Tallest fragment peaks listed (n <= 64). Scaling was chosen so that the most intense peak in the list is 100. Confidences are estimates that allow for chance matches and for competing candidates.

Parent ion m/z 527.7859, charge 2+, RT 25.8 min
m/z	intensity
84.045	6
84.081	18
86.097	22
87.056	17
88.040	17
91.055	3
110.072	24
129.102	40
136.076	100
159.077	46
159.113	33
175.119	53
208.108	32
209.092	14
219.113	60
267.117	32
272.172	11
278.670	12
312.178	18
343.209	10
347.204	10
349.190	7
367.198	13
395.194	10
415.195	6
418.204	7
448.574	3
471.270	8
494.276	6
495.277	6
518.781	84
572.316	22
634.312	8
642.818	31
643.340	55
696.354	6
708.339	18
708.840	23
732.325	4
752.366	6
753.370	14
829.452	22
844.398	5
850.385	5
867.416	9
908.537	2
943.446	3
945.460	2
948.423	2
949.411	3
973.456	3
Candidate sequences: {"QPSVATQAPR": "99%"}
Elemental formula: C44H75N15O15 | Theoretical neutral mass: 1053.5567 Da | Precursor mass error: +0.5 ppm | Matched intensity: 28% | Backbone bonds with an ion: 6 of 9 | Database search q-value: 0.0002
Peak assignments: 518.781 is precursor-H2O 2+, 175.119 is y1, 208.108 is b2-H2O, 572.316 is y5, 829.452 is y8, 209.092 is b2-NH3, 272.172 is y2, 343.209 is y3, 395.194 is b4-NH3, 471.270 is y4, 84.045 is imm(Q-NH3)

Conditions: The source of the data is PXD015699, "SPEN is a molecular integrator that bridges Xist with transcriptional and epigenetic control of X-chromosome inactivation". The sample comes from Mus musculus. The sample: material: nuclear extract; extract: GFP-trap immunoprecipitate. Protein cleavage by trypsin. Mass spectrometer: Q Exactive HF-X. Fragmentation method: HCD.